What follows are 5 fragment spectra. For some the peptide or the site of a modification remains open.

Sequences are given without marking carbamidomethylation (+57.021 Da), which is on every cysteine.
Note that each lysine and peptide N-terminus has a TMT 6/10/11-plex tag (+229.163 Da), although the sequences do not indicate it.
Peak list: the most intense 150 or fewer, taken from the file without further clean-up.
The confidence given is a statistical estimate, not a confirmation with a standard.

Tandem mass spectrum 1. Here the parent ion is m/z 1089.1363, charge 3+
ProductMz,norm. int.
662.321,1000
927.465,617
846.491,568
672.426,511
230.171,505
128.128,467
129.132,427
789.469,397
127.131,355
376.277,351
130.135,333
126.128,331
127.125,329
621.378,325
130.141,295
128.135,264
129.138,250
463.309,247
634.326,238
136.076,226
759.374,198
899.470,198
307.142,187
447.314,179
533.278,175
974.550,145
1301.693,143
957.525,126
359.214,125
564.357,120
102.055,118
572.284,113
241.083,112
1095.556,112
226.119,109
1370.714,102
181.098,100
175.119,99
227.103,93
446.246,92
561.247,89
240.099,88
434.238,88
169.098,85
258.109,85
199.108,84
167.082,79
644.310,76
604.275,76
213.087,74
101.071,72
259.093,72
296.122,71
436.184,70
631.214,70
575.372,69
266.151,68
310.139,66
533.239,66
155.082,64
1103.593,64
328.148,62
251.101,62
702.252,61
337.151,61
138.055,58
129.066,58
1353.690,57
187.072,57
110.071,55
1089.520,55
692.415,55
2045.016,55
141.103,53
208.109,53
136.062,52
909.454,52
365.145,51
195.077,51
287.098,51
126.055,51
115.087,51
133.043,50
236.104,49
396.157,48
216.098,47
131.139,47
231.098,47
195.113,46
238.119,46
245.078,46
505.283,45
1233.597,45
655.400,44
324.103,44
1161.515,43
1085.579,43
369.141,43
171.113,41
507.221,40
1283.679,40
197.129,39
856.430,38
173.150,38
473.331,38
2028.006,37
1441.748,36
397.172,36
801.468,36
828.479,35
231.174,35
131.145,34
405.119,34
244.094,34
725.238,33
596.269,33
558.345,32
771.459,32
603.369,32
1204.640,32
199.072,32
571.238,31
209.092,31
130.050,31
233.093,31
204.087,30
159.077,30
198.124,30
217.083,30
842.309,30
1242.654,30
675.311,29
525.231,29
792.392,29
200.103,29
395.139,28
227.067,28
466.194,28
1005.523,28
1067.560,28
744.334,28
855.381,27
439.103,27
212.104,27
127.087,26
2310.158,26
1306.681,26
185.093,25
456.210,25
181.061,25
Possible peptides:
1. ESSEPPAPAS(+79.97)S(+79.97)PEAAS(+79.97)PTEQGPAGTSK, very likely
Modified residues: phosphorylation on S10, phosphorylation on S11 and phosphorylation on S16 | Backbone bonds with an ion: 19 of 26 | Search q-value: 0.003 | Order taken from the database: P8-A9, S10-S16
Annotated peaks: 101.07 immonium Q | 102.06 immonium E | 126.13 tag reporter | 127.09 internal GP-CO | 127.13 tag reporter | 127.13 tag reporter | 128.13 tag reporter | 128.14 tag reporter | 129.07 internal AG | 129.13 tag reporter | 129.14 tag reporter | 130.14 tag reporter | 130.14 tag reporter | 131.14 tag reporter | 131.15 tag reporter | 141.10 internal PA-CO | 155.08 internal GP | 159.08 internal GT | 169.10 internal PA | 171.11 internal PT-CO | 181.10 internal PT-H2O | 195.11 internal PP | 199.07 internal SE-H2O | 199.11 internal PT | 209.09 internal EP-H2O | 213.09 internal TE-H2O | 217.08 internal SE | 226.12 internal GPA | 227.10 internal EP | 230.17 whole tag | 231.10 internal TE | 231.17 whole tag isotope | 240.10 internal EQ-H2O | 258.11 internal EQ | 266.15 internal PPA | 310.14 internal PTE-H2O | 328.15 internal PTE | 359.21 b1+ | 376.28 y1+ | 434.24 internal PPAPA | 446.25 b2+ | 456.21 internal PTEQ | 463.31 y2+ | 505.28 a3+ | 533.28 b3+ | 564.36 y3+ | 603.37 y4-H2O+ | 621.38 y4+ | 634.33 a4+ | 644.31 b4-H2O+ | 662.32 b4+ | 692.42 y5+ | 759.37 b5+ | 771.46 y6-H2O+ | 789.47 y6+ | 828.48 y7-H2O+ | 846.49 y7+ | 856.43 b6+ | 899.47 a7+ | 909.45 b7-H2O+ | 927.47 b7+ | 957.53 y8-NH3+ | 974.55 y8+ | 1067.56 a9+ | 1085.58 y9-H2O+ | 1095.56 b9+ | 1103.59 y9+ | 1204.64 y10+ | 1283.68 y11-H2O+ | 1301.69 y11+ | 1370.71 y12-H3PO4+ | 1441.75 y13-H3PO4+

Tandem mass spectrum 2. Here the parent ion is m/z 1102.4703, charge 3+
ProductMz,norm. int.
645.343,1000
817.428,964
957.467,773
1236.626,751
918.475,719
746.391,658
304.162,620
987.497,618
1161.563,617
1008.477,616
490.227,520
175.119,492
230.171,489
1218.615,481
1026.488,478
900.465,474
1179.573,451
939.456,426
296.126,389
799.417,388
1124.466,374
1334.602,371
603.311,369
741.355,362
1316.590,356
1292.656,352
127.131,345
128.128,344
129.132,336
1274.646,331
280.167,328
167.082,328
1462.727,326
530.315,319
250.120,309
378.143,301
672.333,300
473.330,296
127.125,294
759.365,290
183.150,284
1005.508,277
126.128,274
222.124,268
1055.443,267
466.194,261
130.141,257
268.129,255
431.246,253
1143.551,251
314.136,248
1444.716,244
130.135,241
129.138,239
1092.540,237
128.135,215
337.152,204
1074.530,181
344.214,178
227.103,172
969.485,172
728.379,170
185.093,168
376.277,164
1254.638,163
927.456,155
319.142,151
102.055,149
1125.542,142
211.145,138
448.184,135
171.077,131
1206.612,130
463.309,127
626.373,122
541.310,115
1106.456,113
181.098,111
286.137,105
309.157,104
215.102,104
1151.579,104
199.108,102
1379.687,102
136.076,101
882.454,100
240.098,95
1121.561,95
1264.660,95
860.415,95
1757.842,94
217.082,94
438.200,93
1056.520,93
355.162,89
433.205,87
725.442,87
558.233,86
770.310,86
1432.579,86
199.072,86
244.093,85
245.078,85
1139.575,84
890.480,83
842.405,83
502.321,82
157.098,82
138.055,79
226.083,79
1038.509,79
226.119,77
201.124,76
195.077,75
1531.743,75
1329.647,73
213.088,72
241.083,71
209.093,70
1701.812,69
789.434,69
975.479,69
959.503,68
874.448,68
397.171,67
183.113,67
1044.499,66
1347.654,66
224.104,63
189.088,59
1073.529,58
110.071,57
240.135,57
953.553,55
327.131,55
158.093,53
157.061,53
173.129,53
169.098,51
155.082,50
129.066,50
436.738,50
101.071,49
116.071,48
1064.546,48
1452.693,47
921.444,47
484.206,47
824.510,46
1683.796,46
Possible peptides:
1. NSVDTATSSSLST(+79.97)PSEPLS(+79.97)PTSS(+79.97)LGEER, toss-up
2. NSVDTATSSSLSTPS(+79.97)EPLS(+79.97)PTSS(+79.97)LGEER, long shot
Same sequence; the site is what is uncertain.
Annotated peaks (top candidate): 102.06 immonium E | 126.13 tag reporter | 127.13 tag reporter | 127.13 tag reporter | 128.13 tag reporter | 128.14 tag reporter | 129.13 tag reporter | 129.14 tag reporter | 130.14 tag reporter | 130.14 tag reporter | 157.10 internal PS-CO | 158.09 y1-NH3+ | 167.08 internal PS-H2O | 171.08 internal TS-H2O | 173.13 internal SL-CO | 175.12 y1+ | 181.10 internal PT-H2O | 183.11 internal SL-H2O | 183.15 internal PL-CO | 185.09 internal PS | 189.09 internal TS | 199.07 internal DT-H2O | 199.11 internal PT | 201.12 internal SL | 209.09 internal EP-H2O | 211.15 internal PL | 215.10 internal VD | 217.08 internal DT | 227.10 internal EP | 230.17 whole tag | 296.13 internal PSE-H2O | 304.16 y2+ | 314.14 internal PSE | 344.21 b1+ | 378.14 internal PLS(+79.97) | 431.25 b2+ | 433.21 y3+ | 490.23 y4+ | 502.32 a3+ | 530.32 b3+ | 603.31 y5+ | 645.34 b4+ | 672.33 y6-H3PO4+ | 728.38 b5-H2O+ | 746.39 b5+ | 759.37 y7-H3PO4+ | 770.31 y6+ | 789.43 a6+ | 799.42 b6-H2O+ | 817.43 b6+ | 860.42 y8-H3PO4+ | 890.48 a7+ | 900.47 b7-H2O+ | 918.48 b7+ | 957.47 y9-H3PO4+ | 987.50 b8-H2O+ | 1005.51 b8+ | 1055.44 y9+ | 1064.55 a9+ | 1074.53 b9-H2O+ | 1092.54 b9+ | 1124.47 y10-H3PO4+ | 1151.58 a10+ | 1161.56 b10-H2O+ | 1179.57 b10+ | 1264.66 a11+ | 1274.65 b11-H2O+ | 1292.66 b11+ | 1334.60 y12-H3PO4+ | 1379.69 b12+ | 1432.58 y12+ | 1462.73 b13-H3PO4+

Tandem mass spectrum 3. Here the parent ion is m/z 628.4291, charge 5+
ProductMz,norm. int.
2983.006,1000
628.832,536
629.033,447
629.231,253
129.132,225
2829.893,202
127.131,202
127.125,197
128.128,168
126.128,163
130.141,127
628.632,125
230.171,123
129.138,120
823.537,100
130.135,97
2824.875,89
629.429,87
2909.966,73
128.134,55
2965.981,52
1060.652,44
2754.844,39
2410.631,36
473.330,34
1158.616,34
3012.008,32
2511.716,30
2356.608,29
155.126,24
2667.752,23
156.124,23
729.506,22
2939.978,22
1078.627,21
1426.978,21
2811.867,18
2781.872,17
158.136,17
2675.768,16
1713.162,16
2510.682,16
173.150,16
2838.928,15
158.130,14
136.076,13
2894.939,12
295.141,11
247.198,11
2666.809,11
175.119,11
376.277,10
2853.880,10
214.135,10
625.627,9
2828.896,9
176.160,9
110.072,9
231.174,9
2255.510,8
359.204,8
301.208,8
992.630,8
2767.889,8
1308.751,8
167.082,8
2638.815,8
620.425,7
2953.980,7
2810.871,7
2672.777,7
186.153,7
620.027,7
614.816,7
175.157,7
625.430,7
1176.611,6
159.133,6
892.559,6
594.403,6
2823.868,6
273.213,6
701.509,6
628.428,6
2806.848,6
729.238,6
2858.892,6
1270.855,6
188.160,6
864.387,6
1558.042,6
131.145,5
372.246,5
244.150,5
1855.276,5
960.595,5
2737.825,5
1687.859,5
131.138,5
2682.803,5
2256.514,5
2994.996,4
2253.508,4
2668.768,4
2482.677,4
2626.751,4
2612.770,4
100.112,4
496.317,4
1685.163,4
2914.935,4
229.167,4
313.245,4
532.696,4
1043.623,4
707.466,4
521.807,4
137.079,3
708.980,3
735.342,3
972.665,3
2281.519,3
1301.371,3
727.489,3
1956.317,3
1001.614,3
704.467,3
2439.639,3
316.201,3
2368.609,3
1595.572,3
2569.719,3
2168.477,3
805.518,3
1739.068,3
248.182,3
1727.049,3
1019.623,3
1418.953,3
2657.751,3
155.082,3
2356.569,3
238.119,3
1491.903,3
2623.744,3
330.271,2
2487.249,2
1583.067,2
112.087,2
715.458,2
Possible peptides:
1. AVKPKAAKPKAAKPK picked at isotope +1, toss-up
Annotated peaks: 126.13 tag reporter | 127.13 tag reporter | 127.13 tag reporter | 128.13 tag reporter | 128.13 tag reporter | 129.13 tag reporter | 129.14 tag reporter | 130.14 tag reporter | 130.14 tag reporter | 131.14 tag reporter | 131.15 tag reporter | 230.17 whole tag | 231.17 whole tag isotope | 273.21 a1+ | 301.21 b1+ | 376.28 y1+ | 473.33 y2+ | 972.67 y5+ | 1418.95 y14++ | 1426.98 y7+ | 1855.28 y9+ | 2737.83 y13+

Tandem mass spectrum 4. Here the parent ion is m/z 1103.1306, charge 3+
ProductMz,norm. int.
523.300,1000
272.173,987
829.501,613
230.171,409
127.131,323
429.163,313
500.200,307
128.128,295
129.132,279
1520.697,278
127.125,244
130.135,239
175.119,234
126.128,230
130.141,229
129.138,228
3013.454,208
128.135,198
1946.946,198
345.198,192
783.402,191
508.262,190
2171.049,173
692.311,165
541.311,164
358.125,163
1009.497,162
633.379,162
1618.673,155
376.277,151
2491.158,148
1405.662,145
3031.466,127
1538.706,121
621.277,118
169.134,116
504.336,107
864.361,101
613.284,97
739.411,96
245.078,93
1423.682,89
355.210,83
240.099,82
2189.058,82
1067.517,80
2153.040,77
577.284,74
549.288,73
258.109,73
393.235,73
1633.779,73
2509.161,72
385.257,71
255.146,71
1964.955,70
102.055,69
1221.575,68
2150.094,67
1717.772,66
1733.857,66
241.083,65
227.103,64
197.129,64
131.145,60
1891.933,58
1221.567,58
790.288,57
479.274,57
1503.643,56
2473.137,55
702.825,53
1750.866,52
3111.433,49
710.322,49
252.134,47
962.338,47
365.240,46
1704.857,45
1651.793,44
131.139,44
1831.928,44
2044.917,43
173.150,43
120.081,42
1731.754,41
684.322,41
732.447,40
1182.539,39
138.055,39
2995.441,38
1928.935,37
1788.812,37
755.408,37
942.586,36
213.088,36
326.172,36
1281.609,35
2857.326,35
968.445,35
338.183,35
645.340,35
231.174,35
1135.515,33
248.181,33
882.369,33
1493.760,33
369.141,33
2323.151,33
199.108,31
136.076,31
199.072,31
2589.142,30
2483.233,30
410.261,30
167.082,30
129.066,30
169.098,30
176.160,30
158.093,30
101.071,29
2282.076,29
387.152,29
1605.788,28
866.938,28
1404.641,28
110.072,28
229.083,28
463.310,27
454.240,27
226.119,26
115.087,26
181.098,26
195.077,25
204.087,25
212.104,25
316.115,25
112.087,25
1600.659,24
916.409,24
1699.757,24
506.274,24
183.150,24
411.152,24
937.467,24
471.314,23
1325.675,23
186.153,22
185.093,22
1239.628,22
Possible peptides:
1. YDS(+79.97)DGDKS(+79.97)DDLVVDVSNEDPAT(+79.97)PR, near certain
Modified residues: phosphorylation on S3, phosphorylation on S8 and phosphorylation on T22 | Backbone bonds with an ion: 7 of 23 | Order taken from the database: S3-D4, G5-D6, K7-D19, P20-T22
Annotated peaks: 102.06 immonium E | 112.09 immonium R-NH3 | 126.13 tag reporter | 127.13 tag reporter | 127.13 tag reporter | 128.13 tag reporter | 128.14 tag reporter | 129.13 tag reporter | 129.14 tag reporter | 130.14 tag reporter | 130.14 tag reporter | 131.14 tag reporter | 131.15 tag reporter | 136.08 immonium Y | 158.09 y1-NH3+ | 175.12 y1+ | 230.17 whole tag | 231.17 whole tag isotope | 255.15 y2-NH3+ | 272.17 y2+ | 355.21 y3-H3PO4+ | 365.24 a1+ | 393.24 b1+ | 508.26 b2+ | 523.30 y5-H3PO4+ | 577.28 b3-H3PO4+ | 621.28 y5+ | 645.34 internal DGDK | 692.31 b4-H3PO4+ | 790.29 b4+ | 864.36 b6-H3PO4+ | 962.34 b6+ | 968.45 y9-H3PO4+ | 1067.52 y10-H3PO4+ | 1182.54 y11-H3PO4+ | 1281.61 y12-H3PO4+ | 1493.76 y14-H3PO4+ | 1503.64 b9-H3PO4+ | 1618.67 b10-H3PO4+ | 1731.75 b11-H3PO4+ | 2044.92 b14-H3PO4+ | 2589.14 b19-H3PO4+

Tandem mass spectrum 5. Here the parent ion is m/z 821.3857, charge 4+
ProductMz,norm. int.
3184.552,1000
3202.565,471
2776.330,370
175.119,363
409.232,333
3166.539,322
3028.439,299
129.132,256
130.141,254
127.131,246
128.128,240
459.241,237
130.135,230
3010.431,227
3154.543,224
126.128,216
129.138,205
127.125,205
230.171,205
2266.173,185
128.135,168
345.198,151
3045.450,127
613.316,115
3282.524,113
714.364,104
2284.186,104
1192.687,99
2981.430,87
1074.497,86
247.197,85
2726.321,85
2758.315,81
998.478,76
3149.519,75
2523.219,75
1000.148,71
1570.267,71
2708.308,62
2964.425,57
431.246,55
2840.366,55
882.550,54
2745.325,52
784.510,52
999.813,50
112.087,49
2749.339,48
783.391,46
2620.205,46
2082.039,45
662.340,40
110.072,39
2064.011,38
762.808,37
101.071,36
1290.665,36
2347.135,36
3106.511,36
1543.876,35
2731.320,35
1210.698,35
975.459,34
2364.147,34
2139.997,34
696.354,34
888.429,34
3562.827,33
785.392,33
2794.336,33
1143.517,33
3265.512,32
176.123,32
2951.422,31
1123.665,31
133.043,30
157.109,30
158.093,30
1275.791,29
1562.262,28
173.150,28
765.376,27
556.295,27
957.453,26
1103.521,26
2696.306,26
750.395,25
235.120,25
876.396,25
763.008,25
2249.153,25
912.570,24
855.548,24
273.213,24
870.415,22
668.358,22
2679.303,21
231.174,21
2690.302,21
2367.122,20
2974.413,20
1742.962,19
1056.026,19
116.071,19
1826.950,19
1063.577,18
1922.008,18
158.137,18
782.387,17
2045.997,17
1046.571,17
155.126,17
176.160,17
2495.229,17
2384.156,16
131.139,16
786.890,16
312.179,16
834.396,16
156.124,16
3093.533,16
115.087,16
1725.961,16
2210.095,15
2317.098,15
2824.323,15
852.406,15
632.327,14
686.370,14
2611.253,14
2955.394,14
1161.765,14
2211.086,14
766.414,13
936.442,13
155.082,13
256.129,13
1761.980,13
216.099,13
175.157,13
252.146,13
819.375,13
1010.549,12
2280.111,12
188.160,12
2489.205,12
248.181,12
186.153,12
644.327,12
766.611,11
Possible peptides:
1. DNPGTSSSQCCTQKENLRPSS(+79.97)PHR picked at isotope +1, likely
2. DNPGTSSSQCCTQKENLRPS(+79.97)SPHR picked at isotope +1, long shot
3. DNPGTSSSQCCT(+79.97)QKENLRPSSPHR picked at isotope +1, long shot
Same sequence; the site is what is uncertain.
Annotated peaks (top candidate): 101.07 immonium Q | 110.07 immonium H | 112.09 immonium R-NH3 | 126.13 tag reporter | 127.13 tag reporter | 127.13 tag reporter | 128.13 tag reporter | 128.14 tag reporter | 129.13 tag reporter | 129.14 tag reporter | 130.14 tag reporter | 130.14 tag reporter | 131.14 tag reporter | 133.04 immonium C(cam) | 157.11 y1-H2O+ | 158.09 y1-NH3+ | 175.12 y1+ | 176.12 y1+ isotope | 230.17 whole tag | 231.17 whole tag isotope | 256.13 internal PGT | 312.18 y2+ | 345.20 b1+ | 409.23 y3+ | 431.25 a2+ | 459.24 b2+ | 556.30 b3+ | 613.32 b4+ | 662.34 y6-H3PO4+ | 686.37 a5+ | 696.35 b5-H2O+ | 714.36 b5+ | 783.39 b6-H2O+ | 870.42 b7-H2O+ | 888.43 b7+ | 957.45 b8-H2O+ | 975.46 b8+ | 1103.52 b9+

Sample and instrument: The sample comes from Homo sapiens. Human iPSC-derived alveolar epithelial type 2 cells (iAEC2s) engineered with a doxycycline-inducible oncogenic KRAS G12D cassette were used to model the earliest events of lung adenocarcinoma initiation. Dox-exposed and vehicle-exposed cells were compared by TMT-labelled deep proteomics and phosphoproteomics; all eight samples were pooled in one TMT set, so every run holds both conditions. The digesting enzyme was trypsin. Instrument = Q Exactive HF-X. Note that fragments of known charge are reported as if singly charged.